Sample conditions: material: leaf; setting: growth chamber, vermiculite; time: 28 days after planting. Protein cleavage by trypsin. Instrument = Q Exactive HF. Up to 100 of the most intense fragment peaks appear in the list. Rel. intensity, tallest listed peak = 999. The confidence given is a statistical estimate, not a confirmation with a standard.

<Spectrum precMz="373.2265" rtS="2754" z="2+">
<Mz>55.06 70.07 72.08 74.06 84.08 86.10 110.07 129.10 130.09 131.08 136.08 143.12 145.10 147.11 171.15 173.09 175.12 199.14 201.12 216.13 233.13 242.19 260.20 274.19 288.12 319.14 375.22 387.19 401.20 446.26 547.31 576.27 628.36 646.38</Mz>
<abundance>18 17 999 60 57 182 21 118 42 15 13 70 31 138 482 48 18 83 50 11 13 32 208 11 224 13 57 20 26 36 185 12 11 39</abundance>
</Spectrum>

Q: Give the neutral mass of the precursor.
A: Neutral mass: 744.438 Da; formula: (m/z − 1.00728) × 2.

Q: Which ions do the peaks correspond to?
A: 147.11 y1, 260.20 y2, 375.22 y3, 446.26 y4, 547.31 y5, 646.38 y6, 199.14 b2, 129.10 y1-H2O, 130.09 y1-NH3, 242.19 y2-H2O, 628.36 y6-H2O, 171.15 a2, 145.10 internal TA-CO, 173.09 internal TA, 201.12 internal VT, 288.12 internal TAD, 387.19 internal VTAD, 401.20 internal TADL, 72.08 imm(V), 74.06 imm(T), 84.08 imm(K-NH3), 86.10 imm(L/I)

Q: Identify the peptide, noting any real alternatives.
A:
#1 VVTADLK | almost certain, 99%

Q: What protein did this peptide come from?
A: Glycine cleavage system P protein (LOC100819714, I1M923), residues 284 to 290 (shared; other genes: 1).